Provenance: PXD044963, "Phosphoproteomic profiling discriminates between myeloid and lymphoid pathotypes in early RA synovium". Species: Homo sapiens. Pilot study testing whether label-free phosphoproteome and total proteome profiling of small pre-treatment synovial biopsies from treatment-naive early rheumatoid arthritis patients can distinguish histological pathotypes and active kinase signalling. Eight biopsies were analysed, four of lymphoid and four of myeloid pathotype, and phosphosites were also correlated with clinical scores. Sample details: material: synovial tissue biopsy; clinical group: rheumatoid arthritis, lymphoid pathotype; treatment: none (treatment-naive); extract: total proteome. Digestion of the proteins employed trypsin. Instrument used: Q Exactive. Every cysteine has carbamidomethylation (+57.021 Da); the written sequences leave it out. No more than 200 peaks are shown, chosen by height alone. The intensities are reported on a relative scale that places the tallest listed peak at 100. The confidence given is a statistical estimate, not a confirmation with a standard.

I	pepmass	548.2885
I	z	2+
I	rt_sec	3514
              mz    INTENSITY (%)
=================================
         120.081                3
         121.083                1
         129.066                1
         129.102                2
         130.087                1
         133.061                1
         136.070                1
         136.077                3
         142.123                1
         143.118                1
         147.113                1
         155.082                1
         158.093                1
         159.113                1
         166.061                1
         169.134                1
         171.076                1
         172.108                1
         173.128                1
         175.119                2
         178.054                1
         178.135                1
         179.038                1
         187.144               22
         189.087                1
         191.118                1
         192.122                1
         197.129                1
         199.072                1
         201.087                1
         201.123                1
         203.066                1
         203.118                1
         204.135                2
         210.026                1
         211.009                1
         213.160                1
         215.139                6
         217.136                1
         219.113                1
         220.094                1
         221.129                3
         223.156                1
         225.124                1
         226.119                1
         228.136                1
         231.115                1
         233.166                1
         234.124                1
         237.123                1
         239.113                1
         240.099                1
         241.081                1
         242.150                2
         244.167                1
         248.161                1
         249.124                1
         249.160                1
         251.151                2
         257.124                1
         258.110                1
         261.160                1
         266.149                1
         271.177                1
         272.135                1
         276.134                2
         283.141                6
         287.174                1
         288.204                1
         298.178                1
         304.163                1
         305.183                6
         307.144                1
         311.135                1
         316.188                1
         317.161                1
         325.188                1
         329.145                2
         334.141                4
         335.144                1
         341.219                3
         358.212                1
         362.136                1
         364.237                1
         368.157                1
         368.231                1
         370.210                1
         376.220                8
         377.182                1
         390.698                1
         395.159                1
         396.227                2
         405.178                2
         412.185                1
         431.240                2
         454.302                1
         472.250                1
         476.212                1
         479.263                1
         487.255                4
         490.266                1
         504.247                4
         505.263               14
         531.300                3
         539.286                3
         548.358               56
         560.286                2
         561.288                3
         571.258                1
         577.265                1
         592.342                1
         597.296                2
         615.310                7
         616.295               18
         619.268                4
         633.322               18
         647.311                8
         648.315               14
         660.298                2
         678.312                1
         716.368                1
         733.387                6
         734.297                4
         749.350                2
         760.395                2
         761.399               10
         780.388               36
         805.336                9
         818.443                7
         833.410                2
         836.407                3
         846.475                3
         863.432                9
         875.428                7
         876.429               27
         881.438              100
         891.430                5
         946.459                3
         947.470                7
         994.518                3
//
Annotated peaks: 881.438 -> y8+ | 780.388 -> y7+ | 187.144 -> a2+ | 616.295 -> y6-NH3+ | 633.322 -> y6+ | 505.263 -> y5+ | 863.432 -> y8-H2O+ | 376.220 -> y4+ | 615.310 -> y6-H2O+ | 215.139 -> b2+ | 305.183 -> y3+ | 487.255 -> y5-H2O+ | 221.129 -> int. TF-CO | 120.081 -> immonium F | 539.286 -> p-H2O++ | 994.518 -> y9+ | 129.102 -> y1-H2O+ | 204.135 -> y2+ | 329.145 -> int. QEA | 405.178 -> int. FQE | 276.134 -> int. FQ | 249.124 -> int. TF | 298.178 -> b3-H2O+ | 147.113 -> y1+ | 377.182 -> int. TFQ | 490.266 -> int. LTFQ | 390.698 -> y7++ | 316.188 -> b3+ | 358.212 -> y4-H2O+ | 240.099 -> int. QE-H2O | 476.212 -> int. FQEA | 258.110 -> int. QE | 197.129 -> b2-H2O+ | 130.087 -> y1-NH3+ | 287.174 -> y3-H2O+ | 317.161 -> y6++ | 231.115 -> int. TF-H2O | 311.135 -> int. QEA-H2O | 121.083 -> immonium F M+1 | 201.087 -> int. EA
Best candidate: TLTFQEATGK 99%
Modified residues: none; Molecular formula: C48H78N12O17; Monoisotopic mass: 1094.5608 Da; Explained intensity: 52%; Observed mass: 1094.562 Da; Specificity: one end was not made by the enzyme; Residues the ladder does not order: none